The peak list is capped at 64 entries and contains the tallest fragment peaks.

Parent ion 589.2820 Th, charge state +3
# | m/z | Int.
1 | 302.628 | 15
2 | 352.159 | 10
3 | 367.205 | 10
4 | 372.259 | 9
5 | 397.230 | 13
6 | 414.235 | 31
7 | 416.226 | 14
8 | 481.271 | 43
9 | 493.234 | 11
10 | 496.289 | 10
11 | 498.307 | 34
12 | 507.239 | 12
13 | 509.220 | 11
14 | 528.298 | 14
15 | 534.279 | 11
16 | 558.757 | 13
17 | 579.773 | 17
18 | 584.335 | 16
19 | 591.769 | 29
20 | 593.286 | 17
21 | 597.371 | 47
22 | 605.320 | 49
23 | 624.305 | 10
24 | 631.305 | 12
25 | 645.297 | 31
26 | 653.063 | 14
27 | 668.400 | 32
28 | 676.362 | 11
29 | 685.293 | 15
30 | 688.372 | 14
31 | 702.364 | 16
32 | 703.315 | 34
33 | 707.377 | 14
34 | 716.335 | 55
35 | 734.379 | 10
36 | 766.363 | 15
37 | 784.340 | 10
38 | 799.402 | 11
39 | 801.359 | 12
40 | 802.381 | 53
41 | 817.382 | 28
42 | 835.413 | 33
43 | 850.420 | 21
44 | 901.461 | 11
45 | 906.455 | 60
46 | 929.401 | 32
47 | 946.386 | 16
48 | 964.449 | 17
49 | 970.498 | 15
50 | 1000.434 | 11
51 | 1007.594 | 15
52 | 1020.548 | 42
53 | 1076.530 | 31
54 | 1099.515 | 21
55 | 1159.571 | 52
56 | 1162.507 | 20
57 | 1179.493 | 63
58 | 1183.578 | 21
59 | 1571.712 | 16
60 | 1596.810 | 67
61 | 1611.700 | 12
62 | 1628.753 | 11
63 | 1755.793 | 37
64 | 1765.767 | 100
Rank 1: HEHAEVVFTANDSGPR (confidence 99%)
Modifications: none
Calculated mass: 1764.8180 Da
Precursor error: +3.5 ppm
Matched intensity: 17%
Cleavages seen: 8 of 15
Protein match: Transthyretin (TTR, P02766)
Taxon: Homo sapiens
Precursor neutral mass: 1764.824 Da
Cleavage: one end was not made by the enzyme
Fragment ions: 416.226 -> y4, 645.297 -> y6, 716.335 -> y7, 817.382 -> y8, 964.449 -> y9, 1628.753 -> y15, 302.628 -> b5^2, 703.315 -> b6, 352.159 -> b6^2, 802.381 -> b7

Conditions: Material from Homo sapiens was analysed. Enzymatic digestion was performed using trypsin. The mass spectrometer used for acquisition was maXis.